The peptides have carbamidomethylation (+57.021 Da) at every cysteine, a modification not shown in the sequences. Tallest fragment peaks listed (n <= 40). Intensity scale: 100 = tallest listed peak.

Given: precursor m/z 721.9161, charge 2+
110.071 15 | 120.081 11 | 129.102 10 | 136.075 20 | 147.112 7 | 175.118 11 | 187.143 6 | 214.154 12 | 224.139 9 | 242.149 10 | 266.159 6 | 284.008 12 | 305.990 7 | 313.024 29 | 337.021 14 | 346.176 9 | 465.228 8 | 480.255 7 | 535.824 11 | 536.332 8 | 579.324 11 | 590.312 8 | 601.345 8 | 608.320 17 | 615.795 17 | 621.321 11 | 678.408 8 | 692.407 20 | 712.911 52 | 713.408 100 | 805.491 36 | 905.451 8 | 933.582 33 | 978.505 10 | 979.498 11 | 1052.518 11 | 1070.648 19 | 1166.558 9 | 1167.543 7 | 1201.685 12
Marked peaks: imm. H at 110.07; imm. F at 120.08; y1+ at 175.12; a2+ at 214.15; b2-H2O+ at 224.14; b2+ at 242.15; internal HK at 266.16; y4+ at 480.26; y9++ at 535.82; y5+ at 579.32; y10++ at 601.35; b5-NH3+ at 621.32; y6+ at 692.41; precursor-H2O++ at 712.91; precursor-NH3++ at 713.41; y7+ at 805.49; y8+ at 933.58; y9+ at 1070.65; y10+ at 1201.69
Peptide: QLMHKLLVFSAR
ID confidence: very high, 99%
Theoretical neutral mass: 1441.8228 Da | Precursor error: -3.6 ppm | Explained intensity: 63% | Species: Homo sapiens

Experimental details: The sample is from Homo sapiens. Protease: trypsin. Method used for fragmentation: HCD.